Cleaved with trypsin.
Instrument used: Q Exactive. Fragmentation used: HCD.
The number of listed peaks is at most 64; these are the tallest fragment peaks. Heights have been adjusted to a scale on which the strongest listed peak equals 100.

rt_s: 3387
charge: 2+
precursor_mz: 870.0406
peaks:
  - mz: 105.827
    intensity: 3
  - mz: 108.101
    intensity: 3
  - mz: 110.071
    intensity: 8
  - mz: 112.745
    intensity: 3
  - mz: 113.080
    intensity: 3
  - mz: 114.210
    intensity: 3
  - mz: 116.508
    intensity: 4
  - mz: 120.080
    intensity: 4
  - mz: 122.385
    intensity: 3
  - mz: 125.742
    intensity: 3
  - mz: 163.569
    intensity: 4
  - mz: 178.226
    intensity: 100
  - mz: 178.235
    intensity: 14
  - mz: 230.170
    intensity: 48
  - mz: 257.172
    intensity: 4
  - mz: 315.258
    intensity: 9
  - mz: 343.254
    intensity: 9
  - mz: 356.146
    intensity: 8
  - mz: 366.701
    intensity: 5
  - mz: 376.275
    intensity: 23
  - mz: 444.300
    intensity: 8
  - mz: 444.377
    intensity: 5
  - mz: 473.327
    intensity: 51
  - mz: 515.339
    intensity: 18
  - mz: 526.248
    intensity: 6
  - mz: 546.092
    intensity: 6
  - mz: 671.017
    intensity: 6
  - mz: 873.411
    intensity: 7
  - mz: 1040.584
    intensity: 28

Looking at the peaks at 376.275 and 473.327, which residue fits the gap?
For a gap of 97.052, the match is proline (P), with residue mass 97.053.

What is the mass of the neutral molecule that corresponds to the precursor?
Result 1738.067 Da; calc: (m/z − 1.00728) × 2.

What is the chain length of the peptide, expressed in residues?
12 residues.

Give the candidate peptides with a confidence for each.
(+229.16)-LTAPEEVALLPK(+229.16) 99%

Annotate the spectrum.
| m/z | ion |
|---|---|
| 473.327 | y(2) |
| 230.170 | tag ion |
| 1040.584 | b(8) |
| 376.275 | y(1) |
| 515.339 | b(3) |
| 343.254 | b(1) |
| 315.258 | a(1) |
| 444.300 | b(2) |
| 356.146 | internal PEE |
| 526.248 | internal PEEVA |

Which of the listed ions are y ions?
y1 and y2.

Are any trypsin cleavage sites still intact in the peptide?
No.

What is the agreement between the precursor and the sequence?
+1.2 ppm, based on a calculated m/z of 870.0396.